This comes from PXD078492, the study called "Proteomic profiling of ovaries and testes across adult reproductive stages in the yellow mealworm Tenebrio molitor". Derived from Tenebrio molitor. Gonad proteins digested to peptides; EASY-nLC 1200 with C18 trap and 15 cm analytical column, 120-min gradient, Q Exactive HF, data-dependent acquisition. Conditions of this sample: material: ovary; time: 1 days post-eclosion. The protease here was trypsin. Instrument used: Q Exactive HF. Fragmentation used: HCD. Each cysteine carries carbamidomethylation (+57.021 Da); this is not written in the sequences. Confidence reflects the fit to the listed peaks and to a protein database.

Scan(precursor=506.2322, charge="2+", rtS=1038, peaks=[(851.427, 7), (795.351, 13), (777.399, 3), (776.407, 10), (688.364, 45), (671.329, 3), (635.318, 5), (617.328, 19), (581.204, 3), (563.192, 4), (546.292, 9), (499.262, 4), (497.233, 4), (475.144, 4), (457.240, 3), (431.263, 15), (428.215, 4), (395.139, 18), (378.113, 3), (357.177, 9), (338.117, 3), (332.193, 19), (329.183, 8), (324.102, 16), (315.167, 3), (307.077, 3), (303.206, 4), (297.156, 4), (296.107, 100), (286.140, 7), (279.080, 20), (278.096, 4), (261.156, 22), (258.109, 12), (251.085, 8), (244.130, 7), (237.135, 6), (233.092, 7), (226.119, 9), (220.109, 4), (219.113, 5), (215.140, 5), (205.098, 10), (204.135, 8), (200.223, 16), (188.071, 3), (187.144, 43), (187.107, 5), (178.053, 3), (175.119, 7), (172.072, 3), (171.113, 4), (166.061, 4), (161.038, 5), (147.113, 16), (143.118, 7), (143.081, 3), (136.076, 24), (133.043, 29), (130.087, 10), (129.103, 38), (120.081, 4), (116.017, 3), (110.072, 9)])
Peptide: CYAADVANK, probability 0.99
Modifications: only the fixed ones | Calculated monoisotopic mass: 1010.4491 Da | Error: +0.7 ppm | Cleavages seen: 8 of 8 | Source protein: Medium-chain specific acyl-CoA dehydrogenase, mitochondrial (GEV33_010775, A0A8J6L9G6) | Position in protein: 353-361 | Observed mass: 1010.450 Da | Residues the ladder does not order: none
Fragment matches:
m/z 129.103: y1-H2O
m/z 130.087: y1-NH3
m/z 133.043: a1
m/z 136.076: imm. Y
m/z 143.081: int. AA
m/z 143.118: int. VA-CO
m/z 147.113: y1
m/z 171.113: int. VA
m/z 244.130: y2-NH3
m/z 258.109: int. AAD
m/z 261.156: y2
m/z 286.140: int. ADV
m/z 296.107: a2
m/z 315.167: y3-NH3
m/z 324.102: b2
m/z 332.193: y3
m/z 357.177: int. AADV
m/z 395.139: b3
m/z 431.263: y4
m/z 546.292: y5
m/z 563.192: b5-H2O
m/z 581.204: b5
m/z 617.328: y6
m/z 688.364: y7
m/z 851.427: y8